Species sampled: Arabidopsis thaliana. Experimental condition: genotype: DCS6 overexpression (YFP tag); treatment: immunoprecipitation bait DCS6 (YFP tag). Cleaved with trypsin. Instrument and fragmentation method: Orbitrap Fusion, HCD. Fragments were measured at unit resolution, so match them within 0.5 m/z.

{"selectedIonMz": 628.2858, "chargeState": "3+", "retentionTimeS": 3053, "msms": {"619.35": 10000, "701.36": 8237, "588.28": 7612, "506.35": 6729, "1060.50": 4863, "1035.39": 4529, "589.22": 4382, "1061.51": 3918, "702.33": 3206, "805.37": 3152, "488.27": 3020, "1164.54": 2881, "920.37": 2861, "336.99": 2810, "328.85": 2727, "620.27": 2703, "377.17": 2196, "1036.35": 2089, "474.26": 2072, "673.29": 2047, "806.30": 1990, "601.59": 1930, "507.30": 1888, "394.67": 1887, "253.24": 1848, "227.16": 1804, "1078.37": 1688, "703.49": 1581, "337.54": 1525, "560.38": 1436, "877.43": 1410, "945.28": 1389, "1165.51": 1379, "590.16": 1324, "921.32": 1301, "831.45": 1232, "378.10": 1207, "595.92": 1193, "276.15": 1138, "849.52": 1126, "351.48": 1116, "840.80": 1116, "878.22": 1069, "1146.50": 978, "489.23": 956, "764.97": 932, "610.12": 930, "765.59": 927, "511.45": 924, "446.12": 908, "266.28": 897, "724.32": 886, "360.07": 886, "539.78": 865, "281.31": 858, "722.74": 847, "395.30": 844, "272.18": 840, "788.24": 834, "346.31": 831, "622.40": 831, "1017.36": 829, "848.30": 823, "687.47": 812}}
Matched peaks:
619.35	y5
701.36	b7-H2O
588.28	b6-H2O
506.35	y4
1035.39	y8
702.33	b7-H2O isotope
805.37	y6
1164.54	y9
920.37	y7
620.27	y5 isotope
377.17	y3
1036.35	y8 isotope
806.30	y6 isotope
507.30	y4 isotope
1078.37	b10
877.43	y15++
1165.51	y9 isotope
921.32	y7 isotope
276.15	y2
1146.50	y9-H2O
764.97	y12++
360.07	b7++ or y3-NH3
539.78	b10++
622.40	p-H2O+++
848.30	b8
Peptide: EGPAHNIEDDWLETEK
Confidence in the match: confident
Next best: none
Modified residues: none
Monoisotopic mass: 1881.8381 Da
Intensity explained: 54%
Backbone bonds with an ion: 10 of 15
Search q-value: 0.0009
Neutral mass: 1881.836 Da
Residues the ladder does not order: G2-A4, H5-I7, E15-K16